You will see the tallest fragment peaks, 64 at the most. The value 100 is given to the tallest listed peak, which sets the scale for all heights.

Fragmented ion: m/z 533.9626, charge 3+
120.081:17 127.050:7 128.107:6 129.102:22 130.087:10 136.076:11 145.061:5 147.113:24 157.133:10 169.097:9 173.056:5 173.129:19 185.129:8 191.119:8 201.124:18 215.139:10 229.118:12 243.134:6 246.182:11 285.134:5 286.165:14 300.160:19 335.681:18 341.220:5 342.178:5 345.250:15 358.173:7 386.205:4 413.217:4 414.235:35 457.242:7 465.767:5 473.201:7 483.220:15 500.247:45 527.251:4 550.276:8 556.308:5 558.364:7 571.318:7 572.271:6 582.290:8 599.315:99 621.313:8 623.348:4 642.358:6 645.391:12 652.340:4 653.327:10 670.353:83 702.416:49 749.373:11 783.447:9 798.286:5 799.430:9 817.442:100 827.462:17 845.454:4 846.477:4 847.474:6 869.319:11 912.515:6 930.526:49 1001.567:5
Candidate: KEGANVALDGSNVVVK (prob. 0.99)
Chemical formula: C68H118N20O24
Theoretical neutral mass: 1598.8628 Da
Precursor error: +2.0 ppm
Matched intensity: 75%
Bonds covered: 11 of 15
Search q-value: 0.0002
Taxon: Pristionchus pacificus
Order not shown by the fragments: K1-A4, N12-V13
Matched peaks: 147.113 = y1 +K, 246.182 = y2 +V, 345.250 = y3 +V, 173.129 = y3++, 558.364 = y5 +NV, 645.391 = y6 +S, 702.416 = y7 +G, 817.442 = y8 +D, 930.526 = y9 +L, 465.767 = y9++, 1001.567 = y10 +A, 386.205 = b4, 500.247 = b5 +N, 599.315 = b6 +V, 300.160 = b6++, 670.353 = b7 +A, 335.681 = b7++, 129.102 = y1-H2O, 130.087 = y1-NH3, 799.430 = y8-H2O, 912.515 = y9-H2O, 483.220 = b5-NH3, 582.290 = b6-NH3, 652.340 = b7-H2O, 653.327 = b7-NH3, 571.318 = a6, 642.358 = a7, 127.050 = int(GS-H2O), 145.061 = int(GS), 157.133 = int(AL-CO), 173.056 = int(DG), 185.129 = int(AL), 201.124 = int(LD-CO), 229.118 = int(LD), 342.178 = int(GANV), 358.173 = int(GSNV)

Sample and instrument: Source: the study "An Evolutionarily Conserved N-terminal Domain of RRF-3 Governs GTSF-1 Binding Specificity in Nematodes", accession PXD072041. Species listed for the study: Caenorhabditis briggsae and Pristionchus pacificus. The sample: material: whole animals (gravid adults); genotype: wild type; treatment: IgG control (rabbit IgG); time: adult; extract: immunoprecipitation. Proteins were digested with trypsin. Spectra were recorded on Q Exactive Plus using HCD fragmentation.